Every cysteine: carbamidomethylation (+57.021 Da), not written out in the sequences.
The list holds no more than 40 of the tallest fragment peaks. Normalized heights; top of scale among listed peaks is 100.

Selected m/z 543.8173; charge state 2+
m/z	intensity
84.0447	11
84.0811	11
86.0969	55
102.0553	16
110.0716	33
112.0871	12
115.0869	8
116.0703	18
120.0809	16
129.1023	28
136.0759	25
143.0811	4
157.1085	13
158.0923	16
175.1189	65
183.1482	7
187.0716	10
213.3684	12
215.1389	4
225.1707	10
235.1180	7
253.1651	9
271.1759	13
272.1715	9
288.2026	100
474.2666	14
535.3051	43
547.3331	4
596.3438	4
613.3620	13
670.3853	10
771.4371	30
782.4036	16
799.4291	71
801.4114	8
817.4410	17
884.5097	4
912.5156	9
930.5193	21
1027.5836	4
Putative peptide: AKK(+43.01)EIGELR
Match confidence: toss-up, 40%
Other possibilities: (+43.01)-AKKEIGELR, long shot, 35%; AK(+43.01)KEIGELR, long shot, 15%
Too few site-determining ions to place the modification firmly.
Source protein: Tetratricopeptide SHNi-TPR domain-containing protein (DPMN_192605, A0A9D3Y3S3) | Taxon: Dreissena polymorpha | Precursor neutral mass: 1085.620 Da
Fragment annotation for the first candidate:
175.12 y1
288.20 y2
474.27 y4
613.36 b5
670.39 b6
799.43 b7
912.52 b8
157.11 y1-H2O
158.09 y1-NH3
271.18 y2-NH3
596.34 b5-NH3
782.40 b7-NH3
771.44 a7
535.31 p-NH3++
187.07 int(GE)
84.04 imm E-H2O
84.08 imm K-NH3
86.10 imm L/I
102.06 imm E
112.09 imm R-NH3

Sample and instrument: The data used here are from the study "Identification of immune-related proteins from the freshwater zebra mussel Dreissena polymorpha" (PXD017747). Sample: Dreissena polymorpha. Proteins were proteolysed with trypsin. Measurements were performed with Q Exactive HF as the instrument.